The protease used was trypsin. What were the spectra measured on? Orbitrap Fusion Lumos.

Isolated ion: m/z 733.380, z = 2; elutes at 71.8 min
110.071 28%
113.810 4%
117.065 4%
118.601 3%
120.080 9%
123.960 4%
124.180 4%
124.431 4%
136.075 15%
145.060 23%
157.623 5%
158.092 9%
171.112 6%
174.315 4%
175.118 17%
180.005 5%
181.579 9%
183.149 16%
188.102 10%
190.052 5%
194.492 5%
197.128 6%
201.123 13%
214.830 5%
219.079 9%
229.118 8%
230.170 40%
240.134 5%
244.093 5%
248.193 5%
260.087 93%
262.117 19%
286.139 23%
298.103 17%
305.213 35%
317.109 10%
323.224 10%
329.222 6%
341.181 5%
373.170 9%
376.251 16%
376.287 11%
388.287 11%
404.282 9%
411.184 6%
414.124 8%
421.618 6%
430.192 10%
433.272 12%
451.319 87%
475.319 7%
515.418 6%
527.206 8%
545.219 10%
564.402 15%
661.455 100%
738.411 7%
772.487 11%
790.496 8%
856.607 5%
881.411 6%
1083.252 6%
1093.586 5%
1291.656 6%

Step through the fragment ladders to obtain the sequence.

Converting the precursor at m/z 733.380 (2+) to neutral mass gives 1464.745 Da.

The y ions, taken from the C-terminus, build up from water plus a proton (19.018):
y1 451.319: +432.301 = K(+304.21)
y2 564.402: +113.083 = L/I
y3 661.455: +97.053 = P
y4 790.496: +129.041 = E
y(n) 1093.586: +303.090 = residues left unassigned
How far from the last y ion to MH+? 372.17 = maybe W + W

Starting from a proton (1.007), the b series reads from the N-terminus:
b2 145.060: +144.053 = a gap that fits G + S (order open)
b3 260.087: +115.027 = D
b4 373.170: +113.083 = L/I
b5 430.192: +57.022 = G
b6 545.219: +115.027 = D

b 545.219 plus y 790.496 differs from the neutral mass plus two protons by 131.04 = M

What the steps support is (144.053 Da)DLGDMEPLK[TMTpro]; they leave the rest open. L is written for L/I.

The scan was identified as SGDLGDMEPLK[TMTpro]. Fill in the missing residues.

144.053 Da is SG, whose residues add up to 144.053.
Total: 1464.745 Da calculated, 1464.745 Da from the precursor.

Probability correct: 99%
Labelled peaks: 117.065 (a2), 145.060 (b2), 171.112 (internal-LG), 201.123 (internal-DL-CO), 229.118 (internal-DL), 260.087 (b3), 286.139 (internal-GDL), 305.213 (cleaved tag), 373.170 (b4), 430.192 (b5), 451.319 (y1), 527.206 (b6-H2O), 545.219 (b6), 564.402 (y2), 661.455 (y3), 772.487 (y4-H2O), 790.496 (y4), 1093.586 (y7)